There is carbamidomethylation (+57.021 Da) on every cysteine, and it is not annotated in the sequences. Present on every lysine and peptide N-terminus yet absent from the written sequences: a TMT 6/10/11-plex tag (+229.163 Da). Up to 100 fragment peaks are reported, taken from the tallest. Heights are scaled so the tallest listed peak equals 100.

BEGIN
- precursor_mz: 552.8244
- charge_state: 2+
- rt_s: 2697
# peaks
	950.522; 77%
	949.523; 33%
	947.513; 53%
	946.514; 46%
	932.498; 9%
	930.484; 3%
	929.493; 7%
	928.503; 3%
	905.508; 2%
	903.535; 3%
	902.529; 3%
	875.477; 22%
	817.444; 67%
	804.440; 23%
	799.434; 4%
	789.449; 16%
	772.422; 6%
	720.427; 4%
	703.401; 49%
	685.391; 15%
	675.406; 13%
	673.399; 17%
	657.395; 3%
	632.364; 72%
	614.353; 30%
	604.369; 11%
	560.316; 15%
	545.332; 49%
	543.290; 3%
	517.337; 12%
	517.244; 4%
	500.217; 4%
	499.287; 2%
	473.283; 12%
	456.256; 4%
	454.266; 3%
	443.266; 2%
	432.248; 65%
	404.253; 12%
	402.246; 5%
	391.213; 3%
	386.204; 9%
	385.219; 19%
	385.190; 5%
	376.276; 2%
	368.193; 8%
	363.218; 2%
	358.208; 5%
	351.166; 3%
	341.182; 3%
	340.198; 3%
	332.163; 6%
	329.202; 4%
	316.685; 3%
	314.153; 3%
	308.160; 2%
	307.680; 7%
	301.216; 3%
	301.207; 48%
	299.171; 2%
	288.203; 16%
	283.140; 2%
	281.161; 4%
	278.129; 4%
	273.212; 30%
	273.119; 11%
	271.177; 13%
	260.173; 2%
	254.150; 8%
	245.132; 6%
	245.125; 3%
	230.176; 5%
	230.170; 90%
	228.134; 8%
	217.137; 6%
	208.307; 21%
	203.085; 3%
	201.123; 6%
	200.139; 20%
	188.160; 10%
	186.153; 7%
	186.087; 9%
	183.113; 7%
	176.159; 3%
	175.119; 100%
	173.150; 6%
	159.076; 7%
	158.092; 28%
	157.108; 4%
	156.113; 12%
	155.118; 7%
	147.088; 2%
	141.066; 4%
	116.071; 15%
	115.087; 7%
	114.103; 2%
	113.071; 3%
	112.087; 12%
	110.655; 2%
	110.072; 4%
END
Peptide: AMLSANIR
Certainty: 0.99
Calculated mass: 1103.6324 Da; Precursor error: +1.7 ppm; Bonds covered: 7 of 7; Precursor neutral mass: 1103.634 Da
Explained peaks:
y1: 175.119
tag ion: 230.170
b4: 632.364
b6: 817.444
b2: 432.248
b3: 545.332
b5: 703.401
b1: 301.207
a1: 273.212
b4-H2O: 614.353
y1-NH3: 158.092
y7: 804.440
internal NI-CO: 200.139
y3-NH3: 385.219
y6: 673.399
a6: 789.449
y2: 288.203
b5-H2O: 685.391
y5: 560.316
a5: 675.406
y2-NH3: 271.177
a2: 404.253
y4: 473.283
imm. R-NH3: 112.087
a3: 517.337
a4: 604.369
internal SAN: 273.119
internal LSAN: 386.204
internal AN: 186.087
internal NI: 228.134
internal SA: 159.076
internal LS-H2O: 183.113
internal MLS: 332.163
internal ML-CO: 217.137
internal ML: 245.132
internal LS: 201.123
y3: 402.246
internal SA-H2O: 141.066
y4-NH3: 456.256
b6-H2O: 799.434
y1-H2O: 157.108
y5-NH3: 543.290
internal MLS-H2O: 314.153
internal ANI: 299.171

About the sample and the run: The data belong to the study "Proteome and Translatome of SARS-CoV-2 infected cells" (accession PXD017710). The origin of the sample is Homo sapiens. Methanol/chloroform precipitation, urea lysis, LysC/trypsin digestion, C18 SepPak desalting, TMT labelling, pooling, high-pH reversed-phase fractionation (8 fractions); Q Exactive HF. Sample details: run type: fraction series; material: cells; fraction: 7. The proteins were cleaved with trypsin. For these measurements the instrument was Q Exactive HF and fragmentation was done by HCD.